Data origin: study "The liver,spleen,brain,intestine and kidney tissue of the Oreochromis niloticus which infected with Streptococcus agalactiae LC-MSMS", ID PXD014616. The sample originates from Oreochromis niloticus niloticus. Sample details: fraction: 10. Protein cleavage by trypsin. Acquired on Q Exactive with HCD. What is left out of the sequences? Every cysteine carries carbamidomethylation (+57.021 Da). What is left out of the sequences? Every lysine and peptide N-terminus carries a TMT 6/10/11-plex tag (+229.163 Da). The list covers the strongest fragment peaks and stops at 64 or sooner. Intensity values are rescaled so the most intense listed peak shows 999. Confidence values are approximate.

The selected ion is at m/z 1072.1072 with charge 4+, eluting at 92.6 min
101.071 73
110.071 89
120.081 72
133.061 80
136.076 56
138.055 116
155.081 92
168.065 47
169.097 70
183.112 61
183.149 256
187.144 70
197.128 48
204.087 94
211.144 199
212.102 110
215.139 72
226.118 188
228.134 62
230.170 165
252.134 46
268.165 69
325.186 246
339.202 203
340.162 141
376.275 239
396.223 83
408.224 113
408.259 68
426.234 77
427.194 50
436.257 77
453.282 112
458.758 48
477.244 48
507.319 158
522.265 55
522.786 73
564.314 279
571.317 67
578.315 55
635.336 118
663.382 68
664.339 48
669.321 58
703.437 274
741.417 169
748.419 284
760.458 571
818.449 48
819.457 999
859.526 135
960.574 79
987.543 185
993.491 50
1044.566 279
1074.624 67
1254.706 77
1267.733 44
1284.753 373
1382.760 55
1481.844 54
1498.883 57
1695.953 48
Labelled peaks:
y1 +K	376.275
y2 +M	507.319
y4 +PV	703.437
y5 +G	760.458
y6 +V	859.526
y7 +T	960.574
y8 +N	1074.624
y10 +PL	1284.753
y12 +TL	1498.883
b3 +NSF	578.315
b4 +G	635.336
b5 +L	748.419
b6 +A	819.457
b8 +PA	987.543
b9 +G	1044.566
b11 +PL	1254.706
b12 +Q	1382.760
b13 +V	1481.844
b15 +LT	1695.953
y10-NH3	1267.733
int. GP	155.081
int. AP	169.097
int. PL-CO	183.149
int. LT-CO	187.144
int. PV	197.128
int. PL	211.144
int. NP	212.102
int. LT	215.139
int. PAG	226.118
int. QV	228.134
int. GPL	268.165
int. PLN	325.186
int. PLQ	339.202
int. PNQ	340.162
int. GPLQ	396.223
int. TPLN	426.234
int. PNQS	427.194
int. PAGPL	436.257
int. PAGPLQ	564.314
int. PLNPNQ	664.339
int. PNQSIE	669.321
immonium Q	101.071
immonium F	120.081
intact tag	230.170
First choice: NSFGLAPAGPLQVLTPLNPNQSIEVTLPLNTVGPVMK, 0.99
Modified residues: only the fixed ones | Chemical formula: C189[13C]8H324N46[15N]2O55S | Mass error: +0.8 ppm | Intensity explained: 82% | Bond coverage: 19 of 36